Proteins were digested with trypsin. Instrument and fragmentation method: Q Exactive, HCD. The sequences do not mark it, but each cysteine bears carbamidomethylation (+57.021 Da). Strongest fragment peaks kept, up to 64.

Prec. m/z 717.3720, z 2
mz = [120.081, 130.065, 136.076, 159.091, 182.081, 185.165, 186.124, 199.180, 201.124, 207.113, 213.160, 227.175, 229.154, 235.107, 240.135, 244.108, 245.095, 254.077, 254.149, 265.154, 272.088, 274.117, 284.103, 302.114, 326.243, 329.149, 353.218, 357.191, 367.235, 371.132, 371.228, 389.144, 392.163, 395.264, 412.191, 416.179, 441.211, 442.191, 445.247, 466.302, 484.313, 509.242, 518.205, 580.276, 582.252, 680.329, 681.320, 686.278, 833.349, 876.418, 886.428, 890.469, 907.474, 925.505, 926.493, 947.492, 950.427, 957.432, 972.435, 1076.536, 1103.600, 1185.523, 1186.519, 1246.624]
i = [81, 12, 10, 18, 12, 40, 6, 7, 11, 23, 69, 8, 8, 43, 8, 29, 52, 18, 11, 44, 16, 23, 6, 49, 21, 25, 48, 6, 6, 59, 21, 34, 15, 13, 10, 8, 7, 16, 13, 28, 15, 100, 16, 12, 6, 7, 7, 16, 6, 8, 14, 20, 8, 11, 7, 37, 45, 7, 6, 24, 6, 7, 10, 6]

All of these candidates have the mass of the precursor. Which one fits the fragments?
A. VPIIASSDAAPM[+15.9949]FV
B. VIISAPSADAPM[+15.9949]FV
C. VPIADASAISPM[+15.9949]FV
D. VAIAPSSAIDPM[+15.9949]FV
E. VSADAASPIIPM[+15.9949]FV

Which one? B, VIISAPSADAPM[+15.9949]FV.

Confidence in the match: 0.95
Matched peaks:
* 265.154 = y2+ +FV
* 412.191 = y3+ +M[+15.9949]
* 509.242 = y4+ +P
* 580.276 = y5+ +A
* 950.427 = y9+
* 213.160 = b2+ +VI
* 326.243 = b3+ +I
* 484.313 = b5+ +SA
* 925.505 = b10+
* 445.247 = y4-CH4SO+
* 886.428 = y9-CH4SO+
* 395.264 = b4-H2O+
* 466.302 = b5-H2O+
* 185.165 = a2+
* 392.163 = PM[+15.9949]F internal
* 442.191 = PSADA internal
* 120.081 = immonium F